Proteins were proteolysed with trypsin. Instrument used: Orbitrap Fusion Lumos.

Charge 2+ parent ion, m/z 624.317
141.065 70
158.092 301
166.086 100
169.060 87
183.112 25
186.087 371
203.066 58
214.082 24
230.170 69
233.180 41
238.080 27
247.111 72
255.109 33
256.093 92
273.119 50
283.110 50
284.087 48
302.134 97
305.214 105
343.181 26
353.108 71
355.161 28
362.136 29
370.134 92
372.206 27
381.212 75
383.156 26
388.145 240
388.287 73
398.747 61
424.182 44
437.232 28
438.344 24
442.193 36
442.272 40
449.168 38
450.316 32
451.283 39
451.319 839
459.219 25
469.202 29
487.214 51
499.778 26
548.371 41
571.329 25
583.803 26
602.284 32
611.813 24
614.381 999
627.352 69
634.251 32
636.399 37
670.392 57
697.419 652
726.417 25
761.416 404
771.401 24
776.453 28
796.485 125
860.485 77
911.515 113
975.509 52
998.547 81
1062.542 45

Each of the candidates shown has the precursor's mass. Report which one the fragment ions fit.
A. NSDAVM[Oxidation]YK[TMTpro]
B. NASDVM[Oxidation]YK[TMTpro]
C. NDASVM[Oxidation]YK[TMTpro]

B, sequence NASDVM[Oxidation]YK[TMTpro].

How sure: confident
Explained peaks:
y(1) 451.319
y(2) 614.381
y(3) 761.416
y(4) 860.485
y(5) 975.509
y(6) 1062.542
b(2) 186.087
b(3) 273.119
b(4) 388.145
b(5) 487.214
b(6) 634.251
y(3)-CH4SO 697.419
y(4)-CH4SO 796.485
y(5)-CH4SO 911.515
y(6)-CH4SO 998.547
b(2)-NH3 169.060
b(3)-H2O 255.109
b(3)-NH3 256.093
b(4)-H2O 370.134
b(5)-H2O 469.202
a(2) 158.092
a(5) 459.219
internal SD 203.066
internal VM[Oxidation] 247.111
internal SDV 302.134
internal DVM[Oxidation] 362.136
internal SDVM[Oxidation] 449.168
tag ion 305.214